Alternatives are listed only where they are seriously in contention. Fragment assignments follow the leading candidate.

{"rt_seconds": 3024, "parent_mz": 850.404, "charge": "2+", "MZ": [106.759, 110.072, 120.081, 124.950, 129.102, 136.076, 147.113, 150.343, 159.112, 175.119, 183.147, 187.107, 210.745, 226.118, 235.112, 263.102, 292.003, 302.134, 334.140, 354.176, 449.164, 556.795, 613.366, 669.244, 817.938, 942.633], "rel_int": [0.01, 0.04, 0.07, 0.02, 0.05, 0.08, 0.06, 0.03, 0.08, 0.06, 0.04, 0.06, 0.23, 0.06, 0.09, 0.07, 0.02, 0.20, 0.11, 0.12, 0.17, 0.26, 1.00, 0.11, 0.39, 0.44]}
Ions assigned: y5 (613.37); b3 (302.13); int DFAD (449.16); int PQQ (354.18); int DFA (334.14); a2 (159.11); immonium Y (136.08); immonium F (120.08); b2 (187.11); y1 (147.11); y1-H2O (129.10)
Best hit: SVDFADMYGTPQQLK (prob. 0.90)
Theoretical neutral mass: 1698.7923 Da | Bond coverage: 4 of 14 | Neutral mass: 1698.793 Da | Order not shown by the fragments: S1-V2, F4-T10, P11-L14

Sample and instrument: Derived from Chlamydomonas reinhardtii. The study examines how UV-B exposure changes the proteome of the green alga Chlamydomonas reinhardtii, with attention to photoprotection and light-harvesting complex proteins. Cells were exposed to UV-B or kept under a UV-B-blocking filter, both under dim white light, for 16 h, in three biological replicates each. Experimental condition: material: cells, membrane-enriched pellet; treatment: UV-B; time: 16 h; medium: High Salt Medium. Digested with trypsin. Acquisition was done on Q Exactive HF.